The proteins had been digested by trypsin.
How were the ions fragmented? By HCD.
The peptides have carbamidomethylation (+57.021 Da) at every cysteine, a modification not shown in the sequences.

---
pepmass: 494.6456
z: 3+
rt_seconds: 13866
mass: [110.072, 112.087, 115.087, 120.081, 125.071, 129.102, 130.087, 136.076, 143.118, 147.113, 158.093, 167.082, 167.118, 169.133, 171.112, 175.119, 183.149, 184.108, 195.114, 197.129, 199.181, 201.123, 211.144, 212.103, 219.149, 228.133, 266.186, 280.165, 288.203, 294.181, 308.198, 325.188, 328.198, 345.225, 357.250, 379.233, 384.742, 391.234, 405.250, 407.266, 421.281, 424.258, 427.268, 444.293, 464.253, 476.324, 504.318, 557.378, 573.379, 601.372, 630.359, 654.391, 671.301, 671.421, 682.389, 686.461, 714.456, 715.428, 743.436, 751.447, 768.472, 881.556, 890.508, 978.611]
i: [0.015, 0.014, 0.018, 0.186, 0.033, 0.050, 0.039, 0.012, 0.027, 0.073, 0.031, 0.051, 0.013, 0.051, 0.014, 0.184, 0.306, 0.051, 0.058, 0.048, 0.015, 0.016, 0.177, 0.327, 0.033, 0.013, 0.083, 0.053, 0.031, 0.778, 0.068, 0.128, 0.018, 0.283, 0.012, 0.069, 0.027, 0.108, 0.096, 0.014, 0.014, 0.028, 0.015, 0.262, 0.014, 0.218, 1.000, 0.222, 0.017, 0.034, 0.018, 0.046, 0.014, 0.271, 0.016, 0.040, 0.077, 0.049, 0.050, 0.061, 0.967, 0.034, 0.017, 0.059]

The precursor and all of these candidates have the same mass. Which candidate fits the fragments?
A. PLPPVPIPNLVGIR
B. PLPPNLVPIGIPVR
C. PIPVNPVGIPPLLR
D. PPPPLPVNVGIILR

Chosen: A (PLPPVPIPNLVGIR).

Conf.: high
Labelled peaks:
imm. R-NH3	112.087
internal GI-CO	143.118
y1-NH3	158.093
internal PP-CO	167.118
internal PV-CO	169.133
internal GI	171.112
y1	175.119
a2	183.149
internal PN-CO	184.108
internal PP	195.114
internal PV	197.129
b2	211.144
internal PN	212.103
internal NL	228.133
y2	288.203
internal PPV	294.181
b3	308.198
internal IPN	325.188
y3-NH3	328.198
y3	345.225
y7++	384.742
internal PPVP	391.234
b4	405.250
internal LPPV	407.266
internal PNLV	424.258
y4-NH3	427.268
y4	444.293
a5	476.324
b5	504.318
y5	557.378
a6	573.379
b6	601.372
y6-NH3	654.391
y6	671.421
a7	686.461
b7	714.456
y7-NH3	751.447
y7	768.472
y8	881.556
y9	978.611